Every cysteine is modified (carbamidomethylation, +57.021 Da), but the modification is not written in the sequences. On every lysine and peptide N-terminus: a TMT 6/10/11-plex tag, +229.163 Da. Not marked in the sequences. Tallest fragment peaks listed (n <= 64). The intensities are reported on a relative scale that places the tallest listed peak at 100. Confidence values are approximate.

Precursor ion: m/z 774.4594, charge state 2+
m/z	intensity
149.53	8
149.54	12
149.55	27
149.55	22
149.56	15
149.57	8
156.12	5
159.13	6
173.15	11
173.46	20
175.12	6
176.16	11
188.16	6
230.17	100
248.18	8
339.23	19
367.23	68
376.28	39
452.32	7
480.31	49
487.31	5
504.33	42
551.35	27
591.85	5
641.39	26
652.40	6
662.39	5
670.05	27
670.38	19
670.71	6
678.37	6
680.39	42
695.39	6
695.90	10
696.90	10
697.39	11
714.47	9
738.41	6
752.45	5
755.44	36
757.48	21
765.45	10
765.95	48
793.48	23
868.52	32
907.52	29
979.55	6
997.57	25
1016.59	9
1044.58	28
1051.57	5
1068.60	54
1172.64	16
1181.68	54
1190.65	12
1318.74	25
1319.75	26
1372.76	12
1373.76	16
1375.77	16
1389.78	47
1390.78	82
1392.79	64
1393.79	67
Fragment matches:
230.17 intact tag
339.23 a1
367.23 b1
376.28 y1
452.32 a2
480.31 b2
487.31 y2-NH3
504.33 y2
551.35 b3
641.39 y3
652.40 a4
662.39 b4-H2O
680.39 b4
738.41 y4-NH3
755.44 y4
765.45 precursor-H2O(2+)
765.95 precursor-NH3(2+)
793.48 b5
868.52 y5
907.52 b6
979.55 y6-H2O
997.57 y6
1016.59 a7
1044.58 b7
1051.57 y7-NH3
1068.60 y7
1172.64 b8
1181.68 y8
Top candidate: HLAELNHQK (99%)
Modified residues: only the fixed ones; Theoretical neutral mass: 1546.8986 Da; Mass error: +3.7 ppm; Bond coverage: 8 of 8; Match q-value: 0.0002; Taxon: Homo sapiens; Neutral mass: 1546.904 Da; Residues the ladder does not order: none

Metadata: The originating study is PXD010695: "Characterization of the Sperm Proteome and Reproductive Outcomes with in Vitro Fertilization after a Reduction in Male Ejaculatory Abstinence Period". Derived from Homo sapiens. Sample details: material: sperm from semen; clinical group: normal. The sample was digested using trypsin. Recorded with HCD fragmentation (instrument: Orbitrap Fusion).